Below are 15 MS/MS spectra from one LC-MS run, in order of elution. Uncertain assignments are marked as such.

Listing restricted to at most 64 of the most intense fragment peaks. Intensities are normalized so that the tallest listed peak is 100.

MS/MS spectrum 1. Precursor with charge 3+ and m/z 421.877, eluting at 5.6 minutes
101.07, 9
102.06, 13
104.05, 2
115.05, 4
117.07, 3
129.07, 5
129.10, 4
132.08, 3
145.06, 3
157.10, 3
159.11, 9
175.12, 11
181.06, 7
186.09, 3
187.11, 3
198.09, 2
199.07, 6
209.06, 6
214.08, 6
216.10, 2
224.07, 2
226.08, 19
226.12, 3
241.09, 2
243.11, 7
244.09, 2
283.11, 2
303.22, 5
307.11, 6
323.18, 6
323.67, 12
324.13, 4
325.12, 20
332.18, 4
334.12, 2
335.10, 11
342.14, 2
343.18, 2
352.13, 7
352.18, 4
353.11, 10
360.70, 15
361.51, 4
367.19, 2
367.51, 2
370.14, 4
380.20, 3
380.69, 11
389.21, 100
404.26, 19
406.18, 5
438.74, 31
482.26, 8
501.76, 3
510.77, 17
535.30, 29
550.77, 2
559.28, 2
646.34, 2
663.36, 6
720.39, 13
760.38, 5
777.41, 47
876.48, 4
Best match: ENGSVGGQMTKR
Match probability: 0.99
Next best: none
Calculated mass: 1262.6037 Da | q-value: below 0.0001
Peak assignments: 101.07: Imm-Q, 102.06: a1, 104.05: Imm-M, 115.05: internal GG, 117.07: internal GS-CO, 129.10: internal VG-CO, 145.06: internal GS, 157.10: internal VG, 159.11: internal SV-CO, 175.12: y1, 186.09: internal GQ, 187.11: internal SV, 216.10: a2, 226.08: b2-H2O, 243.11: internal GGQ, 244.09: b2, 283.11: b3-H2O, 303.22: y2, 323.18: y5-H2O++, 323.67: y5-NH3++, 332.18: y5++, 352.18: y6-NH3++, 360.70: y6++, 370.14: b4-H2O, 380.20: y7-H2O++, 380.69: y7-NH3++, 389.21: y7++, 404.26: y3, 438.74: y8++, 482.26: y9++, 501.76: y10-H2O++, 510.77: y10++, 535.30: y4, 559.28: y11-NH3++, 646.34: y5-NH3, 663.36: y5, 720.39: y6, 760.38: y7-NH3, 777.41: y7, 876.48: y8

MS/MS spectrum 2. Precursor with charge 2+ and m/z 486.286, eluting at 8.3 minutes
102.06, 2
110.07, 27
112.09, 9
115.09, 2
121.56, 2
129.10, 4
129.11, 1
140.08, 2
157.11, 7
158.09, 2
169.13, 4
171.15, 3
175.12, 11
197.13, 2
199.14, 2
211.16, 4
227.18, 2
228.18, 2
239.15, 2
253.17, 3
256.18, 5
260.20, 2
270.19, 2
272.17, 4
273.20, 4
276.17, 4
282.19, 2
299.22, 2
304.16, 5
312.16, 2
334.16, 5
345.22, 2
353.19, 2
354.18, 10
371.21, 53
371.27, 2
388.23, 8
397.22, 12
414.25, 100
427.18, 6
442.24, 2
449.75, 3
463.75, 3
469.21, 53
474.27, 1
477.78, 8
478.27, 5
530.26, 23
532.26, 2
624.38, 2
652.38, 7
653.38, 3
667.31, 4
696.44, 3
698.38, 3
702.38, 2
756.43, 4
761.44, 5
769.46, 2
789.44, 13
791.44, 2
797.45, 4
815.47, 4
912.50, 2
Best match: RLVEEAVR
Match probability: 0.90
Next best: none
Calculated mass: 970.5560 Da | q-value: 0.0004
Peak assignments: 102.06: Imm-E, 112.09: Imm-R-NH3, 129.11: a1, 157.11: y1-H2O, 158.09: y1-NH3, 175.12: y1, 253.17: b2-NH3, 256.18: y2-H2O, 270.19: b2, 345.22: y3, 474.27: y4, 698.38: b6, 702.38: y6, 769.46: a7, 797.45: b7, 815.47: y7

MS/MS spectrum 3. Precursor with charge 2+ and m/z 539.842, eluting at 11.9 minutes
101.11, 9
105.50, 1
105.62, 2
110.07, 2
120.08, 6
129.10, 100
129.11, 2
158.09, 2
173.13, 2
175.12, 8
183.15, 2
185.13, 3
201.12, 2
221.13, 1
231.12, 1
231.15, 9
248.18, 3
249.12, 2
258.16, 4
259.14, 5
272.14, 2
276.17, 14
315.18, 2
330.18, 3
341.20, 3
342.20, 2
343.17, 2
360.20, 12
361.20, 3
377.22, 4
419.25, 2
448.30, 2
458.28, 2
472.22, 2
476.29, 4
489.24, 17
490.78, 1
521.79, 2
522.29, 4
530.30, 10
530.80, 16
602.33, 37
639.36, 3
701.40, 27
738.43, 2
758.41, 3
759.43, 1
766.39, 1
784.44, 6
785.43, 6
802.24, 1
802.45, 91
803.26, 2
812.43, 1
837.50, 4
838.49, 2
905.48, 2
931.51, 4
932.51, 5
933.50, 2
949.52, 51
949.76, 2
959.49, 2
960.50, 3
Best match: KIVVHDLVR
Match probability: 0.90
Next best: none
Calculated mass: 1077.6659 Da | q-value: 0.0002
Peak assignments: 101.11: a1, 110.07: Imm-H, 158.09: y1-NH3, 175.12: y1, 361.20: y6-NH3++, 419.25: y7++, 639.36: y5, 738.43: y6, 837.50: y7
Looks chimeric with: KFTVIEANR (2+), giving 276.17: b2, 360.20: y3, 377.22: b3, 476.29: b4, 489.24: y4, 602.33: y5, 701.40: y6, 802.45: y7, 949.52: y8

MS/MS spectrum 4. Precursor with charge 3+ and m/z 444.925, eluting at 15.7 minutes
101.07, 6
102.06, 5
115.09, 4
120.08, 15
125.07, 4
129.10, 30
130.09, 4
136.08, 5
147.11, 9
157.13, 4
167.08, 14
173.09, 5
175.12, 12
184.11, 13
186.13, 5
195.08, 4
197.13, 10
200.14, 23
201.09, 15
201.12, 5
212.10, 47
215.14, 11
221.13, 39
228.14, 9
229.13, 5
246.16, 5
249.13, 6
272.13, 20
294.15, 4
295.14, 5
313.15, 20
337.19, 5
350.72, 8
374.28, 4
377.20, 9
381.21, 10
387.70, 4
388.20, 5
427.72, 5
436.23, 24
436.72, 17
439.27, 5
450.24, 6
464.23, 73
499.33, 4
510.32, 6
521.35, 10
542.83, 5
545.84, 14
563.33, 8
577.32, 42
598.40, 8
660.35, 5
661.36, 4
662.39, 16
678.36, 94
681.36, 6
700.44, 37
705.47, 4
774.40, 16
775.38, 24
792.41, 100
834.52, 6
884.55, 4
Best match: TFAEALPGKVATK
Match probability: 0.90
Next best: none
Calculated mass: 1331.7449 Da | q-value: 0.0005
Peak assignments: 102.06: Imm-E, 120.08: Imm-F, 129.10: y1-H2O, 130.09: y1-NH3, 147.11: y1, 201.12: y4-NH3++, 221.13: a2, 249.13: b2, 350.72: y7++, 542.83: y11++, 700.44: y7, 884.55: y9
Looks chimeric with: ELAGKEALFKVK (3+), giving 374.28: y3, 521.35: y4, 705.47: y6, 834.52: y7

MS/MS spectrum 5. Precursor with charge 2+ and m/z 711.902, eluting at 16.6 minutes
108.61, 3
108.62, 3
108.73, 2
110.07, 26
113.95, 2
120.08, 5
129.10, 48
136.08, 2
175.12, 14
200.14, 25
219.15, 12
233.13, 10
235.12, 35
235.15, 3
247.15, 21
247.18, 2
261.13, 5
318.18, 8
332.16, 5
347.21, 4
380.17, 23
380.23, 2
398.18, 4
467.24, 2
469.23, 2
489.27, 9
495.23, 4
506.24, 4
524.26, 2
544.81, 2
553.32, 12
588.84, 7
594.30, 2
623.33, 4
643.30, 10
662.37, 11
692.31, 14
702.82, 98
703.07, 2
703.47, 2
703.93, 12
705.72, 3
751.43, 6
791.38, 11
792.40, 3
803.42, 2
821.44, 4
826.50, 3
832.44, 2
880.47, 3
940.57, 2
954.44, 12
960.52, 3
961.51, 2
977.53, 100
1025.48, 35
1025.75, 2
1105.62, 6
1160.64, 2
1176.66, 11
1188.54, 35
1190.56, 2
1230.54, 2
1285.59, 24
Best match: VFAKPEKVYWR
Match probability: 0.99
Next best: none
Calculated mass: 1421.7820 Da | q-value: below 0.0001
Peak assignments: 120.08: Imm-F, 136.08: Imm-Y, 175.12: y1, 219.15: a2, 247.15: b2, 318.18: b3, 347.21: internal FAK, 489.27: y7++, 524.26: y3, 544.81: y8-NH3++, 553.32: y8++, 588.84: y9++, 623.33: y4, 662.37: y10++, 751.43: y5, 803.42: internal PEKVYW, 880.47: y6, 977.53: y7, 1105.62: y8, 1176.66: y9
Looks chimeric with: HPYAYVGEMAER (2+), giving 235.12: b2, 398.18: b3, 506.24: y4, 692.31: y6, 791.38: y7, 954.44: y8, 1025.48: y9, 1188.54: y10, 1285.59: y11

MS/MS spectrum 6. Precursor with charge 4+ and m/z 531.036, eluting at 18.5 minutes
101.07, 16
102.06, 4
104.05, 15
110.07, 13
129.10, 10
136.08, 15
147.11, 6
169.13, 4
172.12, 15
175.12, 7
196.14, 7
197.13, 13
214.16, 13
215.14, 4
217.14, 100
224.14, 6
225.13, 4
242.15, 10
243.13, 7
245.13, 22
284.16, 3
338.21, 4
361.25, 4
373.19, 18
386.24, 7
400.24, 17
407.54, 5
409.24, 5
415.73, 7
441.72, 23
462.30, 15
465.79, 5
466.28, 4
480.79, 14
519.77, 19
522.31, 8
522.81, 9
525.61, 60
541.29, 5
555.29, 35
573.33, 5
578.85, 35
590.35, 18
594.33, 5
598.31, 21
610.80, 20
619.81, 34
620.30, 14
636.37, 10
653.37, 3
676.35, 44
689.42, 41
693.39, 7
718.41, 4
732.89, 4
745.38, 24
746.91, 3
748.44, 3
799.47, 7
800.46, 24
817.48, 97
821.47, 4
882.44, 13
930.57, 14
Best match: TSLAQEGYDPVYGARPLKR
Match probability: 0.60
Next best: none
Peak assignments: 101.07: Imm-Q, 102.06: Imm-E, 136.08: Imm-Y, 175.12: y1, 284.16: b3-H2O, 386.24: y10+++, 480.79: y8++, 578.85: y10++, 636.37: y11++
Looks chimeric with: MIQVQTTLK (2+), giving 147.11: y1, 245.13: b2, 361.25: y3, 373.19: b3, 462.30: y4, 590.35: y5, 689.42: y6, 817.48: y7, 930.57: y8

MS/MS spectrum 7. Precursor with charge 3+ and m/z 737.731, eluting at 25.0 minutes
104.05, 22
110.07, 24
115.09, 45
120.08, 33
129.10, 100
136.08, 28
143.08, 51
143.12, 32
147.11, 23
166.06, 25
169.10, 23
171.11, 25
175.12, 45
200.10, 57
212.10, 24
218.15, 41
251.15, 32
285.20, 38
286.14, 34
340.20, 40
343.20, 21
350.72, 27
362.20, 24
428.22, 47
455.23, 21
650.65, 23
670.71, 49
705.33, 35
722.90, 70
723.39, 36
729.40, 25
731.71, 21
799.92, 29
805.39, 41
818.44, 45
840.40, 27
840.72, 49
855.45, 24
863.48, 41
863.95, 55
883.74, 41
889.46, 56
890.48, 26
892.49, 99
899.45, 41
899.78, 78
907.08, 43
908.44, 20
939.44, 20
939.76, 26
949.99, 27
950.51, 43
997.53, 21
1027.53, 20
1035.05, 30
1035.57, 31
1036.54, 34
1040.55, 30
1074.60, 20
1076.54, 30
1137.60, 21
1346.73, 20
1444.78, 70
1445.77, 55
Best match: AAGLDPNKPPLTFAEVEKDAK
Match probability: 0.99
Next best: none
Calculated mass: 2210.1583 Da | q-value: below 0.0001
Peak assignments: 115.09: a2, 120.08: Imm-F, 129.10: y1-H2O, 143.08: b2, 147.11: y1, 200.10: b3, 218.15: y2, 286.14: internal GLD, 340.20: internal PNK, 428.22: b5, 455.23: internal DPNK, 722.90: y13++, 818.44: y7, 889.46: y8, 892.49: y16++, 949.99: y17++, 997.53: b19++, 1035.05: y19++, 1036.54: y9, 1074.60: b11, 1137.60: y10, 1444.78: y13

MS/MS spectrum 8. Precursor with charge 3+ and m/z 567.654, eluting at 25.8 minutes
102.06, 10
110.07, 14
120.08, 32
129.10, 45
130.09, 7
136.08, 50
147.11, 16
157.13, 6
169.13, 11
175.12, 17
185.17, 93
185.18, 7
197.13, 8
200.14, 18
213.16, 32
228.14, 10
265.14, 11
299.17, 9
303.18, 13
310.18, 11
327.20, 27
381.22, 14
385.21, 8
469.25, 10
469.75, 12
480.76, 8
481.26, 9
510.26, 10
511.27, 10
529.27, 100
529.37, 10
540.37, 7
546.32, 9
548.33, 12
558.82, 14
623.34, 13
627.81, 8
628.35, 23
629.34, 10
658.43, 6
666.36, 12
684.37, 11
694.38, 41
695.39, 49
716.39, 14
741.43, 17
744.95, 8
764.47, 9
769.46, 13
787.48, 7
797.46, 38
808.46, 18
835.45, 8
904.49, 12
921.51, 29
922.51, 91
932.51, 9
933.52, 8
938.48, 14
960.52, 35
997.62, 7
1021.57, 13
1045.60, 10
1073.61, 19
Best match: ERLTPSLYLVPEQR
Match probability: 0.99
Next best: none
Calculated mass: 1699.9257 Da | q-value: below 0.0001
Peak assignments: 102.06: a1, 136.08: Imm-Y, 175.12: y1, 265.14: y4++, 299.17: b5++, 303.18: y2, 480.76: b8++, 481.26: b8++ 13C, 511.27: y4-H2O, 529.27: y4, 628.35: y5, 666.36: b6-H2O, 684.37: b6, 741.43: y6, 769.46: a7, 797.46: b7, 904.49: y7, 960.52: b8, 1073.61: b9
Looks chimeric with: LVNIAIEAYK (2+), giving 147.11: y1, 213.16: b2, 310.18: y2, 327.20: b3, 381.22: y3, 510.26: y4, 623.34: y5, 694.38: y6, 921.51: y8

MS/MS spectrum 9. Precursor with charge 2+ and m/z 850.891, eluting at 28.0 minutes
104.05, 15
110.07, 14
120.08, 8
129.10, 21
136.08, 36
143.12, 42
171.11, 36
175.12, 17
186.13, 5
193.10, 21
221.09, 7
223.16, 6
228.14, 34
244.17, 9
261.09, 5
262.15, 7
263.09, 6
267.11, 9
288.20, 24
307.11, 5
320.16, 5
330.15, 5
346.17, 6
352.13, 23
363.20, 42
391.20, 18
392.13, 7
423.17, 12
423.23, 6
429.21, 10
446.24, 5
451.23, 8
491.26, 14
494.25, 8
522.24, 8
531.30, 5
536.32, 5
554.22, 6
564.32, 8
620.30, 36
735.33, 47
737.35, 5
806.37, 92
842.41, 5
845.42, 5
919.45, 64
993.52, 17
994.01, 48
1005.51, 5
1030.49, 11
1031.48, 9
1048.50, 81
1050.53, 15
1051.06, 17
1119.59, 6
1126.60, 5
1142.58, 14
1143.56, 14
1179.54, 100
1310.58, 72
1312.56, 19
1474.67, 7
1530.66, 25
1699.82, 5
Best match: AVGYMMELADEQTSR
Match probability: 0.99
Next best: none
Calculated mass: 1699.7546 Da | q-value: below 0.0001
Peak assignments: 104.05: Imm-M, 136.08: Imm-Y, 143.12: a2, 171.11: b2, 175.12: y1, 193.10: internal GY-CO, 221.09: internal GY, 228.14: b3, 261.09: internal ME, 262.15: y2, 263.09: internal MM, 320.16: internal VGY, 346.17: y3-NH3, 352.13: internal GYM, 363.20: y3, 391.20: b4, 392.13: internal MME, 451.23: y8-H2O++, 491.26: y4, 494.25: a5, 522.24: b5, 620.30: y5, 735.33: y6, 806.37: y7, 919.45: y8, 1030.49: y9-H2O, 1031.48: y9-NH3, 1048.50: y9, 1179.54: y10, 1310.58: y11, 1530.66: y13

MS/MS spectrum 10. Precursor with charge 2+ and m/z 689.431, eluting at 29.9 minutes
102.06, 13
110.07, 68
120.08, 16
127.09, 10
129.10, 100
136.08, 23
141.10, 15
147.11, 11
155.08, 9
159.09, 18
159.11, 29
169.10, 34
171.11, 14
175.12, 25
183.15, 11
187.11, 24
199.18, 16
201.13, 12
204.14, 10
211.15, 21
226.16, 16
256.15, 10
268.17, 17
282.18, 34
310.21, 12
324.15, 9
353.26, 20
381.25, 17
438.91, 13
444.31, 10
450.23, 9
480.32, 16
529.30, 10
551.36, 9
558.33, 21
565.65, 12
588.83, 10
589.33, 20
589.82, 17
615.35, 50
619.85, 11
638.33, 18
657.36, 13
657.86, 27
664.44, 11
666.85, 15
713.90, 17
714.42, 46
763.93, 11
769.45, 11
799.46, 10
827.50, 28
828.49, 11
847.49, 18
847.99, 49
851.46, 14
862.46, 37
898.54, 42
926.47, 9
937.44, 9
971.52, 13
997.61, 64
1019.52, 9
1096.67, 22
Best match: APLVVALVGPTGVGK
Match probability: 0.99
Next best: none
Calculated mass: 1376.8391 Da | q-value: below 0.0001
Peak assignments: 129.10: y1-H2O, 141.10: a2, 147.11: y1, 169.10: b2, 187.11: y2-NH3, 204.14: y2, 282.18: b3, 310.21: internal PLV, 353.26: a4, 381.25: b4, 480.32: b5, 551.36: b6, 558.33: y6, 615.35: y7, 664.44: b7, 714.42: y8, 827.50: y9, 898.54: y10, 997.61: y11, 1096.67: y12

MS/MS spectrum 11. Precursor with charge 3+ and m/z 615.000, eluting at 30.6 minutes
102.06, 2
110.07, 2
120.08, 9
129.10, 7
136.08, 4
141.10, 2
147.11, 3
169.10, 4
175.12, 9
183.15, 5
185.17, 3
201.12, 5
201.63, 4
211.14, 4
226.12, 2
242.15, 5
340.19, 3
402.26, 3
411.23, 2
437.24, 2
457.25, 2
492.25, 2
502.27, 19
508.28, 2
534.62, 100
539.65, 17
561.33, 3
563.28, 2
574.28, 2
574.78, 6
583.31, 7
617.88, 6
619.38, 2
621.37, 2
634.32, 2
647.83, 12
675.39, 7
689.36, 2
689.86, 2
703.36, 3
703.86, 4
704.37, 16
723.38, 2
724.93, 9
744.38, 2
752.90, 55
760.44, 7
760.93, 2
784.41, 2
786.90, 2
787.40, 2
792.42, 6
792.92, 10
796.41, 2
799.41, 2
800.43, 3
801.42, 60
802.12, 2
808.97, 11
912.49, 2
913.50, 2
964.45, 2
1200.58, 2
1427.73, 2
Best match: AGLPPLEAIYTAEDARR
Match probability: 0.90
Next best: none
Calculated mass: 1841.9636 Da | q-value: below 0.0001
Peak assignments: 102.06: Imm-E, 136.08: Imm-Y, 175.12: y1, 183.15: internal LP-CO, 201.63: y3++, 211.14: internal LP, 242.15: b3, 340.19: internal PLE, 402.26: y3, 411.23: internal PLEA, 437.24: internal PPLE, 508.28: internal PPLEA, 534.62: y14+++, 583.31: y10++, 647.83: y11++, 704.37: y12++, 744.38: y13-NH3++, 752.90: y13++, 792.42: y14-H2O++, 792.92: y14-H2O++ 13C, 801.42: y14++, 964.45: y8-NH3

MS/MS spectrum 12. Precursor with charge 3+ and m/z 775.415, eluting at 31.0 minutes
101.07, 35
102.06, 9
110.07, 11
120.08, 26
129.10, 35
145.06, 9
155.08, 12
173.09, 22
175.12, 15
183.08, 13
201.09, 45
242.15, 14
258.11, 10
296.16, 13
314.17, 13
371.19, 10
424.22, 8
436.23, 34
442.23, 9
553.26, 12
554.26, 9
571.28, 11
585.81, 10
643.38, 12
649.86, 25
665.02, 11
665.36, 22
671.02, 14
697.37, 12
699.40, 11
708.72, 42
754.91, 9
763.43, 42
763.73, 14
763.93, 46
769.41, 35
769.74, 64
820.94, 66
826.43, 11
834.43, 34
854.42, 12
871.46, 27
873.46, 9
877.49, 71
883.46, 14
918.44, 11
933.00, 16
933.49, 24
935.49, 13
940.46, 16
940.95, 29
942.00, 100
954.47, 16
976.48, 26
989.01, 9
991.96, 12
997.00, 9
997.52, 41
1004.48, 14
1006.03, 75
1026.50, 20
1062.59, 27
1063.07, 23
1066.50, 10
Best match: EALQEIDQVKWIPAWGRER
Match probability: 0.99
Next best: none
Calculated mass: 2323.2073 Da | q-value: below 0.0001
Peak assignments: 101.07: Imm-Q, 102.06: a1, 173.09: a2, 175.12: y1, 183.08: b2-H2O, 201.09: b2, 242.15: internal LQ, 258.11: internal QE, 296.16: b3-H2O, 314.17: b3, 424.22: b4-H2O, 436.23: y7++, 442.23: b4, 553.26: b5-H2O, 554.26: b5-NH3, 571.28: b5, 585.81: y9++, 649.86: y10++, 671.02: y16+++, 699.40: y11++, 708.72: y17+++, 754.91: y12-NH3++, 763.43: y12++, 763.93: y12++ 13C, 769.41: precursor-H2O+++, 769.74: precursor-NH3+++, 820.94: y13++, 854.42: y7-NH3, 871.46: y7, 877.49: y14++, 933.00: b16++, 933.49: y15-NH3++, 942.00: y15++, 997.52: y16-NH3++, 1006.03: y16++, 1026.50: b9, 1062.59: y17++

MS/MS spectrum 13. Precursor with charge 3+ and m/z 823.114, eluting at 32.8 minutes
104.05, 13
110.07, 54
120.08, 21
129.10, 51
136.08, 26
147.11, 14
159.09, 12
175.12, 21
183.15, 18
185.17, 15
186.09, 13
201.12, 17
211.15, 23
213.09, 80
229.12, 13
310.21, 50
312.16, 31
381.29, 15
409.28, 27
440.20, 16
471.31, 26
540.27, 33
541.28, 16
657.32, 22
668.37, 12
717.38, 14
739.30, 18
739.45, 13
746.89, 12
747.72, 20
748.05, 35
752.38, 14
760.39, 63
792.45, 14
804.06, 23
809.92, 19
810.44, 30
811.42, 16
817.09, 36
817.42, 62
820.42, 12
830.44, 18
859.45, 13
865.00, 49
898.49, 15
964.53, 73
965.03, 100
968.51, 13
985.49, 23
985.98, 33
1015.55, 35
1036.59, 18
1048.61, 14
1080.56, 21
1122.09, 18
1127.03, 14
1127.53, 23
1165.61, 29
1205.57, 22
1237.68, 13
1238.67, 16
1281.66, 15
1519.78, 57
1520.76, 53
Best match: LDPDVPLVVPEVNPEDIRWHK
Match probability: 0.90
Next best: none
Calculated mass: 2466.2907 Da | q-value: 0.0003
Peak assignments: 110.07: Imm-H, 129.10: y1-H2O, 147.11: y1, 159.09: Imm-W, 201.12: a2, 229.12: b2, 310.21: internal VPL, 312.16: internal PDV, 409.28: internal VPLV, 540.27: b5, 739.45: y5, 760.39: y12++, 809.92: y13++, 817.09: precursor-H2O+++, 817.42: precursor-NH3+++, 859.45: y14++, 964.53: y16++, 965.03: y16++ 13C, 1080.56: y8, 1519.78: y12

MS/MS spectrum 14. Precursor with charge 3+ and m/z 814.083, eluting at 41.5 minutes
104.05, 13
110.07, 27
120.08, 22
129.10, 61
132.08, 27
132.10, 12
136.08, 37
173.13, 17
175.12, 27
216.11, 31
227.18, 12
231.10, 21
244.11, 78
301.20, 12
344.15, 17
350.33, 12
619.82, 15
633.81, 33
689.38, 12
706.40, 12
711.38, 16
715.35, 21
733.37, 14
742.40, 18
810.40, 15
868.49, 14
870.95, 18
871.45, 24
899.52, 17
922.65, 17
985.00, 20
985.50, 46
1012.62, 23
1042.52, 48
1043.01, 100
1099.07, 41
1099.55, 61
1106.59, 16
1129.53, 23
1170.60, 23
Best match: GWIDDIDVDKIGKFEEEYLR
Match probability: 0.90
Next best: none
Calculated mass: 2439.1958 Da | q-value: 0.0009
Peak assignments: 120.08: Imm-F, 136.08: Imm-Y, 175.12: y1, 216.11: a2, 244.11: b2, 344.15: internal IDD, 633.81: y10-NH3++, 706.40: y11++, 870.95: y14++, 871.45: y14++ 13C, 985.00: y16++, 1042.52: y17++, 1099.07: y18++, 1170.60: y9

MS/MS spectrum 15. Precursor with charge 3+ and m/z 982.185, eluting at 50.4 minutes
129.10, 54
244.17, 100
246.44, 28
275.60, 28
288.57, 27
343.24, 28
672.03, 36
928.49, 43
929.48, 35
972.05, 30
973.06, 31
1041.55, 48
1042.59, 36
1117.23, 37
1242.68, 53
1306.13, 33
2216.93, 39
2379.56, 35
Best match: AESNGNSLVEPEHLLLSLLEQGDGVVPK
Match probability: 0.60
Next best: none
Peak assignments: 129.10: y1-H2O, 244.17: y2, 343.24: y3, 1041.55: y10

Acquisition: Sample origin: Acididesulfobacillus acetoxydans. The sample: strain: DSM 29876; material: cells; medium: anoxic basal medium with glycerol and yeast extract; time: mid-exponential phase; treatment: nitrate as electron acceptor (20 mM nitrate). The proteins had been digested by trypsin. Fragmentation was carried out by HCD, with Orbitrap Exploris 480 as the instrument.